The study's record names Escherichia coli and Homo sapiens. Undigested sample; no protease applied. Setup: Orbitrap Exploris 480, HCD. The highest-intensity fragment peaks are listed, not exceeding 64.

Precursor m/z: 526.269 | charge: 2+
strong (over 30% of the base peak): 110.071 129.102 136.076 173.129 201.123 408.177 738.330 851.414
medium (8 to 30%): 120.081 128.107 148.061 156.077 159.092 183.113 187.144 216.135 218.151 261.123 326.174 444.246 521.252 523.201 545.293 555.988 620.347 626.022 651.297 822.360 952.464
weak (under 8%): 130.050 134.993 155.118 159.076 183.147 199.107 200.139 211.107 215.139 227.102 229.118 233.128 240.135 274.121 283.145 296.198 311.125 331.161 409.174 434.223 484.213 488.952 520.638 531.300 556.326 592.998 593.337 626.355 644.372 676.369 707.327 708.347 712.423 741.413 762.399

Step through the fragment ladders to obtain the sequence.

The precursor m/z of 526.269 at charge 2+ translates to a neutral mass of 1050.523 Da.

Reading the y ions from the C-terminus, with water plus a proton (19.018) as the start:
y1 148.061: +129.043 = E
y2 311.125: +163.064 = Y
y3 408.177: +97.052 = P
y4 523.201: +115.024 = D
y5 651.297: +128.096 = K
y6 738.330: +87.033 = S
y7 851.414: +113.084 = L/I
y8 952.464: +101.050 = T
Beyond the last y ion, up to the whole peptide (MH+): 99.07 = V

b-ion ladder, read starting at the N-terminus, from a single proton (1.007):
b2 201.123: +200.116 = a gap that fits L/I + S, or T + V (order open)
b(n) 741.413: +540.290 = a gap (residues unknown)
The gap from the last b ion to the whole peptide (MH+, less water) is 292.11, which corresponds to a gap that fits E + Y (order open)

The peptide matched here is VTISKDPYE; its mass is calculated as 1050.523 Da. The masses do not tell L from I, so that choice is not read from the ladders.

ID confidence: very high
Marked peaks:
148.061: y1
311.125: y2
408.177: y3
523.201: y4
651.297: y5
738.330: y6
851.414: y7
952.464: y8
201.123: b2
741.413: b7
130.050: y1-H2O
183.113: b2-H2O
296.198: b3-H2O
626.355: b6-H2O
173.129: a2
187.144: int(TI-CO)
215.139: int(TI)
216.135: int(SK)
233.128: int(PY-CO)
261.123: int(PY)
331.161: int(SKD)
444.246: int(ISKD)
136.076: imm. Y